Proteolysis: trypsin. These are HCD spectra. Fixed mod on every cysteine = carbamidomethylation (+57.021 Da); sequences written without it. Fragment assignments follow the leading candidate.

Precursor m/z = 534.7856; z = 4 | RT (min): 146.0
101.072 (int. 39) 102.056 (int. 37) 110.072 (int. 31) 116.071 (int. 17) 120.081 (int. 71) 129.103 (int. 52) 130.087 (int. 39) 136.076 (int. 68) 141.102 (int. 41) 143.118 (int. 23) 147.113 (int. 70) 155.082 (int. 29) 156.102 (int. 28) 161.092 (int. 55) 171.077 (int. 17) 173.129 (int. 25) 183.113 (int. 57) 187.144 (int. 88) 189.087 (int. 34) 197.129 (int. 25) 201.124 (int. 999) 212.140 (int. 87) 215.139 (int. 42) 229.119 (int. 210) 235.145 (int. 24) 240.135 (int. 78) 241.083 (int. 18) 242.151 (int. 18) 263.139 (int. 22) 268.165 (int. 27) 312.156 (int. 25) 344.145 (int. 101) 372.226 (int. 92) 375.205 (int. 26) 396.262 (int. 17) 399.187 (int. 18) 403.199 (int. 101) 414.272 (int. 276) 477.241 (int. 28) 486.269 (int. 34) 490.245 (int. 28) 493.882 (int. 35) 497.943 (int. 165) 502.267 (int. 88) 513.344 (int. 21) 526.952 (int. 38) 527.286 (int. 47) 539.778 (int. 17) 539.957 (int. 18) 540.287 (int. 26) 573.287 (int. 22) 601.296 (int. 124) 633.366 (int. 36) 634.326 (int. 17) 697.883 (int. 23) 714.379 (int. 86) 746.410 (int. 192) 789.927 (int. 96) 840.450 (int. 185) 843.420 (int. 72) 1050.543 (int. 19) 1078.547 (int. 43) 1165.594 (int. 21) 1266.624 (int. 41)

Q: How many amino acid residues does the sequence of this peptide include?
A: The peptide has 19 residues.

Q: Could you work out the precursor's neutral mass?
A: The calculation (m/z − 1.00728) × 4 returns 2135.113 Da.

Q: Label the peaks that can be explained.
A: 147.113 y1, 414.272 y4, 513.344 y5, 633.366 y11++, 697.883 y12++, 746.410 y13++, 497.943 y13+++, 789.927 y14++, 526.952 y14+++, 840.450 y15++, 229.119 b2, 344.145 b3, 129.103 y1-H2O, 130.087 y1-NH3, 396.262 y4-H2O, 201.124 a2, 155.082 int PG, 161.092 int TS-CO, 171.077 int TS-H2O, 187.144 int IT-CO, 189.087 int TS, 197.129 int VP, 215.139 int IT, 268.165 int PGL, 486.269 int ELRS, 102.056 immonium E, 110.072 immonium H, 527.286 y14+++ isotope

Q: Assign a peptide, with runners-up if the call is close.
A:
1. DLDITSPELRSVCHVPGLK (confidence 99%)

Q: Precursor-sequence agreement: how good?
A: Theoretical m/z 534.7834; mass error +4.1 ppm.

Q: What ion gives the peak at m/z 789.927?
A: Peak at m/z 789.927, assigned y14++: the last 14 residues (SPELRSVCHVPGLK), charge 2+.

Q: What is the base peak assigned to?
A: m/z 201.124, ion a2, the first 2 residues (DL), charge 1+, minus CO.

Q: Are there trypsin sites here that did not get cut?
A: Yes: after R10 (1 in all).